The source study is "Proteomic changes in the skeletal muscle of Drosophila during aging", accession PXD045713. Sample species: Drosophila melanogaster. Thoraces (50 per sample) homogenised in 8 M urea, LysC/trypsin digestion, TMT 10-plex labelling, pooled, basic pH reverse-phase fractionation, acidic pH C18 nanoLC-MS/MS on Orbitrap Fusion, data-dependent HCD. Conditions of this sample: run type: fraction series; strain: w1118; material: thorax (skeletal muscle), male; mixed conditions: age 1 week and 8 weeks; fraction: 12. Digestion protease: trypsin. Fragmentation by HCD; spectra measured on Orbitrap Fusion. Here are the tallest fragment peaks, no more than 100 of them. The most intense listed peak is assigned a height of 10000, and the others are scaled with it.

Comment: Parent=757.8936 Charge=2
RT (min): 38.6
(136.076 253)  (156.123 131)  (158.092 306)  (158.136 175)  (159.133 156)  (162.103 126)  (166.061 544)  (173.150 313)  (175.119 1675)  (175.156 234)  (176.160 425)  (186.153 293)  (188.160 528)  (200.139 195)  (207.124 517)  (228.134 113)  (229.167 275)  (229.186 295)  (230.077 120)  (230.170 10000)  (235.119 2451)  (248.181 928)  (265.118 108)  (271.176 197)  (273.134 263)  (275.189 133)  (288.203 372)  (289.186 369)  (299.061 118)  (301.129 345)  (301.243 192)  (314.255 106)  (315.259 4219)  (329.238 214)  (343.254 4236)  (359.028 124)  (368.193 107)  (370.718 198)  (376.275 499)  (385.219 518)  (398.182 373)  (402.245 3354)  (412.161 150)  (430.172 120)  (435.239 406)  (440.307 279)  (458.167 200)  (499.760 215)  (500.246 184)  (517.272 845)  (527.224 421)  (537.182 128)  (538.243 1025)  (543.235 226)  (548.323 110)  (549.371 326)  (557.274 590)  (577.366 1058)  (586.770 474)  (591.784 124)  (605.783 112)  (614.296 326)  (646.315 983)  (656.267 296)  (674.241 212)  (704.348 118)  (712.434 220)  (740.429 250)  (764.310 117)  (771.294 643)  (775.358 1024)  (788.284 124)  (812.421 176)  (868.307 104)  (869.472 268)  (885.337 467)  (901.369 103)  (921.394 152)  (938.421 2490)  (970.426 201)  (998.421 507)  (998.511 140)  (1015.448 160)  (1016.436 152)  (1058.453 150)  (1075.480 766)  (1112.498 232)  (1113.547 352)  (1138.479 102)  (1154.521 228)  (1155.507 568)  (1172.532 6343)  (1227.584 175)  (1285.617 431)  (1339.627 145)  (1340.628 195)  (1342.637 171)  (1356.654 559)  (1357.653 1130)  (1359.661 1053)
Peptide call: (tmt)-LPHYEEDNLR
Probability correct: 0.99
Mods: a TMT 6/10/11-plex tag on the N-terminus; Molecular formula: C64[13C]4H104N17[15N]O21; Mass error: -0.1 ppm; Explained intensity: 79%; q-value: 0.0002; Protein match: Glutathione S transferase E2 (GstE2, Q7JYZ9); Position in protein: 195-204; Taxon: Drosophila melanogaster; Observed mass: 1513.773 Da; Residues whose order the peaks leave open: none
Assigned peaks:
| m/z | ion |
|---|---|
| 136.08 | imm. Y |
| 158.09 | y1-NH3 |
| 175.12 | y1 |
| 200.14 | int. NL-CO |
| 207.12 | int. PH-CO |
| 228.13 | int. NL |
| 230.08 | int. DN |
| 230.17 | whole tag |
| 235.12 | int. PH |
| 271.18 | y2-NH3 |
| 273.13 | int. HY-CO |
| 288.20 | y2 |
| 301.13 | int. HY |
| 315.26 | a1 |
| 343.25 | b1 |
| 385.22 | y3-NH3 |
| 398.18 | int. PHY |
| 402.25 | y3 |
| 412.16 | int. HYE-H2O |
| 430.17 | int. HYE |
| 435.24 | b5^2+ |
| 440.31 | b2 |
| 499.76 | b6^2+ |
| 500.25 | y4-NH3 |
| 517.27 | y4 |
| 527.22 | int. PHYE |
| 537.18 | int. YEED |
| 538.24 | y8^2+ |
| 549.37 | a3 |
| 557.27 | b7^2+ |
| 577.37 | b3 |
| 586.77 | y9^2+ |
| 605.78 | b8-NH3^2+ |
| 614.30 | b8^2+ |
| 646.32 | y5 |
| 656.27 | int. PHYEE |
| 712.43 | a4 |
| 740.43 | b4 |
| 771.29 | int. PHYEED |
| 775.36 | y6 |
| 869.47 | b5 |
| 921.39 | y7-NH3 |
| 938.42 | y7 |
| 998.51 | b6 |
| 1058.45 | y8-NH3 |
| 1075.48 | y8 |
| 1113.55 | b7 |
| 1154.52 | y9-H2O |
| 1155.51 | y9-NH3 |
| 1172.53 | y9 |
| 1227.58 | b8 |